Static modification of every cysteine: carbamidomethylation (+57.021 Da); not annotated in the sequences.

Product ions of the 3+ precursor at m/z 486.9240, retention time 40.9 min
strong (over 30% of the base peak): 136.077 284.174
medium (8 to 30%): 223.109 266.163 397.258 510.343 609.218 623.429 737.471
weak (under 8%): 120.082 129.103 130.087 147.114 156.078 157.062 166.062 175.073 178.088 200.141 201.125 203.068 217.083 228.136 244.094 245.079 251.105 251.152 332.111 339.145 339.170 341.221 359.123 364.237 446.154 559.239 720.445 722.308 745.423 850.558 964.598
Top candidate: YSDENINLLIHK
Probability correct: 0.99
Modifications: none | Elemental formula: C65H103N17O21 | Monoisotopic mass: 1457.7514 Da | Precursor error: -0.9 ppm | Matched intensity: 88% | Bonds covered: 9 of 11 | Precursor neutral mass: 1457.750 Da | Residues the ladder does not order: Y1-S2, D3-E4
Labelled peaks:
129.10: y1-H2O
130.09: y1-NH3
136.08: imm Y
147.11: y1
175.07: int. SD-CO
200.14: int. NI-CO
203.07: int. SD
217.08: int. DE-CO
223.11: a2
228.14: int. NI
244.09: int. EN
245.08: int. DE
251.11: b2
251.15: int. IH
266.16: y2-H2O
284.17: y2
332.11: int. SDE
341.22: int. INL
359.12: int. DEN
364.24: int. LIH
397.26: y3
446.15: int. SDEN
510.34: y4
609.22: b5
623.43: y5
720.45: y6-NH3
722.31: b6
737.47: y6
850.56: y7
964.60: y8

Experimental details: The protease used was trypsin. How were the spectra acquired? On Orbitrap Exploris 480, using HCD.